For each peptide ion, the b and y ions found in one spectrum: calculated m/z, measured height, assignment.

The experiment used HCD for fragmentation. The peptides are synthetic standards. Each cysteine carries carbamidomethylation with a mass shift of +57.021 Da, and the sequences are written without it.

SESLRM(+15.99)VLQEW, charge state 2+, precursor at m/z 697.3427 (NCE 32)
```text
205.0972=100% (y1)
217.0819=20% (b2)
304.1139=5% (b3)
334.1397=9% (y2)
360.6709=6% (b6++)
410.2051=11% (b7++)
462.1983=5% (y3)
466.7471=6% (b8++)
530.7764=7% (b9++)
573.2991=9% (b5)
595.2977=7% (b10++)
674.3508=3% (y5)
720.3345=11% (b6)
819.4029=38% (b7)
932.4870=63% (b8)
977.4873=2% (y7)
1060.5455=73% (b9)
1177.6034=5% (y9)
1189.5881=35% (b10)
```

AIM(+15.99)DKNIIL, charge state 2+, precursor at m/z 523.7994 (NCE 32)
```text
132.1019=20% (y1)
185.1284=16% (b2)
245.1860=15% (y2)
332.1638=9% (b3)
345.1680=3% (b6++)
401.7100=5% (b7++)
447.1908=5% (b4)
575.2858=18% (b5)
600.4079=2% (y5)
689.3287=59% (b6)
802.4128=100% (b7)
862.4703=11% (y7)
915.4968=6% (b8)
```

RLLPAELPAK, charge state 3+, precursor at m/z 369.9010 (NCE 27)
```text
147.1128=47% (y1)
158.1050=4% (y3++)
218.1499=11% (y2)
270.1924=19% (b2)
315.2027=62% (y3)
363.2133=21% (y7++)
383.2765=100% (b3)
428.2867=14% (y4)
551.3664=26% (b5)
557.3293=18% (y5)
628.3665=22% (y6)
680.4090=36% (b6)
725.4192=7% (y7)
```

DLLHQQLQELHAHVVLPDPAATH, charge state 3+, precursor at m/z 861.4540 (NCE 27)
```text
156.0768=97% (y1)
229.1183=17% (b2)
257.1244=36% (y2)
328.1616=9% (y3)
342.2024=9% (b3)
479.2613=16% (b4)
496.2514=100% (y5)
578.8091=10% (y11++)
607.3198=17% (b5)
678.3569=10% (b11++)
682.8571=11% (y13++)
708.3311=33% (y7)
735.3784=10% (b6)
739.3992=9% (y14++)
782.4050=39% (b13++)
821.4152=15% (y8)
831.9391=41% (b14++)
848.4625=8% (b7)
881.4734=49% (b15++)
920.4836=21% (y9)
924.4918=9% (y17++)
938.0154=57% (b16++)
988.5211=10% (y18++)
1019.5520=11% (y10)
1044.0553=99% (b18++)
1052.5503=17% (y19++)
1105.5636=9% (b9)
1121.0798=12% (y20++)
1163.6188=17% (b21++)
1214.1426=19% (b22++)
1218.6477=7% (b10)
```

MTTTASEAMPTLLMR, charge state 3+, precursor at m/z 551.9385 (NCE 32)
```text
175.1190=23% (y1)
233.0954=39% (b2)
306.1594=9% (y2)
334.1431=3% (b3)
365.7177=14% (y6++)
419.2435=26% (y3)
431.2379=3% (y7++)
435.1908=3% (b4)
506.2279=10% (b5)
532.3276=13% (y4)
593.2599=3% (b6)
633.3752=12% (y5)
730.4280=100% (y6)
793.3397=9% (b8)
861.4685=11% (y7)
932.5056=9% (y8)
1148.5802=3% (y10)
```

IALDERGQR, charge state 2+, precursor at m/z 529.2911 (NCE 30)
```text
175.1190=13% (y1)
185.1284=17% (b2)
258.6537=13% (y4++)
323.1750=100% (y5++)
360.1990=5% (y3)
380.6884=5% (y6++)
413.2395=1% (b4)
437.2305=7% (y7++)
472.7491=11% (y8++)
516.3001=4% (y4)
645.3427=3% (y5)
698.3832=3% (b6)
760.3696=1% (y6)
873.4537=1% (y7)
883.4632=10% (b8)
944.4908=1% (y8)
```

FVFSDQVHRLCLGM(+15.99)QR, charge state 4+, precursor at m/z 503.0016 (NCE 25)
```text
175.1190=2% (y1)
247.1441=9% (b2)
507.2344=1% (y4)
510.2539=2% (y12+++)
525.2708=2% (y8++)
539.2646=10% (y13+++)
588.2874=100% (y14+++)
593.8002=7% (y9++)
621.3102=10% (y15+++)
643.3344=4% (y10++)
707.3637=3% (y11++)
764.8772=4% (y12++)
780.3491=1% (y6)
808.3932=6% (y13++)
881.9274=1% (y14++)
```

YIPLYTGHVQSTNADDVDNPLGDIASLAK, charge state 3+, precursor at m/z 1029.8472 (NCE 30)
```text
147.1128=10% (y1)
218.1499=13% (y2)
277.1547=21% (b2)
331.2340=8% (y3)
374.2074=9% (b3)
418.2660=21% (y4)
489.3031=26% (y5)
492.7899=32% (y10++)
602.3872=18% (y6)
717.4141=11% (y7)
774.4356=60% (y8)
887.5197=23% (y9)
984.5724=100% (y10)
1098.6154=27% (y11)
1172.6099=4% (b10)
1213.6423=37% (y12)
1312.7107=7% (y13)
1427.7377=3% (y14)
1542.7646=3% (y15)
```

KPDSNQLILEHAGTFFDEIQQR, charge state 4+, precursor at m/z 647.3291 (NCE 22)
```text
175.1190=13% (y1)
216.1217=5% (y3++)
226.1550=2% (b2)
272.6637=13% (y4++)
303.1775=24% (y2)
335.6614=8% (b6++)
337.1850=6% (y5++)
392.2034=15% (b7++)
394.6985=12% (y6++)
431.2361=100% (y3)
448.7455=9% (b8++)
468.2327=13% (y7++)
505.2875=3% (b9++)
544.3202=48% (y4)
551.2861=3% (b15+++)
569.8088=2% (b10++)
600.3090=6% (b16+++)
638.3383=11% (b11++)
638.6512=6% (b17+++)
670.3155=13% (b6)
673.3628=25% (y5)
673.8568=5% (b12++)
681.6655=5% (b18+++)
702.3675=8% (b13++)
719.3601=4% (b19+++)
752.8914=32% (b14++)
783.3995=13% (b7)
788.3897=45% (y6)
826.4255=89% (b15++)
845.9128=9% (y14++)
896.4836=4% (b8)
899.9598=39% (b16++)
902.4548=10% (y15++)
935.4581=9% (y7)
957.4733=35% (b17++)
958.9969=9% (y16++)
1021.9945=61% (b18++)
1078.5366=6% (b19++)
```